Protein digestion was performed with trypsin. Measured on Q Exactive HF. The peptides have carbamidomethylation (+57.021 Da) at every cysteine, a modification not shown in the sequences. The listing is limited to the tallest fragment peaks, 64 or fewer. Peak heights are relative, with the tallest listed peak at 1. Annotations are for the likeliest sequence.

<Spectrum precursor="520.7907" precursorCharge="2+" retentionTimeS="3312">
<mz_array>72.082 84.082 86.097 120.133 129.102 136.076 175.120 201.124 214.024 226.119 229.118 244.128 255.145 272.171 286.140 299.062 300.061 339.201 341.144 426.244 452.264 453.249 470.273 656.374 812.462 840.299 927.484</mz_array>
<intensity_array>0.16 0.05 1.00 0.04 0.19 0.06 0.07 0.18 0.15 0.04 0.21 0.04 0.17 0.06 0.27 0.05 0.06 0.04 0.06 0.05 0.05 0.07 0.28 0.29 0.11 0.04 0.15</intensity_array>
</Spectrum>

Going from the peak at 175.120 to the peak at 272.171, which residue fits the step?
They sit 97.051 apart, and that matches proline (P) (residue mass 97.053).

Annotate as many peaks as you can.
  175.120 y1+
  272.171 y2+
  470.273 y4+
  656.374 y6+
  812.462 y8+
  927.484 y9+
  229.118 b2+
  286.140 b3+
  255.145 y2-NH3+
  452.264 y4-H2O+
  453.249 y4-NH3+
  201.124 a2+
  226.119 int GVS-H2O
  244.128 int GVS
  72.082 imm(V)
  86.097 imm(L/I)

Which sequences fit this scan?
IDGVSVPTPR
Certainty: near certain

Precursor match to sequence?
The error is +0.6 ppm relative to the theoretical m/z of 520.7904.

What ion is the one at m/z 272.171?
What appears at m/z 272.171 is y2+, namely the last 2 residues (PR), charge 1+.

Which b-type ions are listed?
b2 and b3.